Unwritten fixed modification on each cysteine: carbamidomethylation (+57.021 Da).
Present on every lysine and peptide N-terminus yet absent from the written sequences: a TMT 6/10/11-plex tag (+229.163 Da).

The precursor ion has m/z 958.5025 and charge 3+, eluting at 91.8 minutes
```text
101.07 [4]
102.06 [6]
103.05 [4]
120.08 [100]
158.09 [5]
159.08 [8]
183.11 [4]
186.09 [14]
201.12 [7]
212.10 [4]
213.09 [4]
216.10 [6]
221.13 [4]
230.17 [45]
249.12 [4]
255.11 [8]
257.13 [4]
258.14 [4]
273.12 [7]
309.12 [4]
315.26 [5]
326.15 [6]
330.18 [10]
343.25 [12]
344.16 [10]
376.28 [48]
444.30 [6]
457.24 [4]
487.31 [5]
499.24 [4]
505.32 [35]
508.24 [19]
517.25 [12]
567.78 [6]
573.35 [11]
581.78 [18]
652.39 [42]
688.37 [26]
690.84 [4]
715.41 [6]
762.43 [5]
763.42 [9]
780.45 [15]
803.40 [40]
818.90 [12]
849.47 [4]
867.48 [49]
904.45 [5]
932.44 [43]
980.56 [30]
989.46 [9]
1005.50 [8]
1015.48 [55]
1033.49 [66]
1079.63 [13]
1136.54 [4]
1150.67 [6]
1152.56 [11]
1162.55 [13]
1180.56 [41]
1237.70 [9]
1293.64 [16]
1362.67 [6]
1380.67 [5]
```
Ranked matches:
  LTEDDETFLSANASAVLSQFEK | secure
Calculated mass: 2872.4748 Da; Precursor error: +3.8 ppm; Backbone bonds with an ion: 19 of 21; From protein: Protein LZIC (Lzic, Q8K3C3); Taxon: Mus musculus; Measured neutral mass: 2872.486 Da; Residues whose order the peaks leave open: A11-A13
Peaks accounted for: 101.07 -> Imm-Q, 102.06 -> Imm-E, 120.08 -> Imm-F, 158.09 -> int. AN-CO, 159.08 -> int. SA, 183.11 -> int. LS-H2O, 186.09 -> int. AN, 201.12 -> int. LS, 216.10 -> int. SQ, 221.13 -> int. TF-CO, 230.17 -> tag ion, 249.12 -> int. TF, 255.11 -> int. SAN-H2O, 257.13 -> int. ANA, 258.14 -> int. SAV, 273.12 -> int. SAN, 315.26 -> a1, 343.25 -> b1, 344.16 -> int. SANA, 376.28 -> y1, 444.30 -> b2, 487.31 -> y2-H2O, 505.32 -> y2, 573.35 -> b3, 652.39 -> y3, 688.37 -> b4, 762.43 -> y4-H2O, 763.42 -> y4-NH3, 780.45 -> y4, 803.40 -> b5, 849.47 -> y5-H2O, 867.48 -> y5, 904.45 -> a6, 932.44 -> b6, 980.56 -> y6, 1005.50 -> a7, 1015.48 -> b7-H2O, 1033.49 -> b7, 1079.63 -> y7, 1150.67 -> y8, 1152.56 -> a8, 1162.55 -> b8-H2O, 1180.56 -> b8, 1237.70 -> y9, 1293.64 -> b9, 1362.67 -> b10-H2O, 1380.67 -> b10

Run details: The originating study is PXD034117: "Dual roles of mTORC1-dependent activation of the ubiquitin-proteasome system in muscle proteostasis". Sample organism: Mus musculus. Proteins were proteolysed with trypsin. What were the spectra measured on? Q Exactive HF.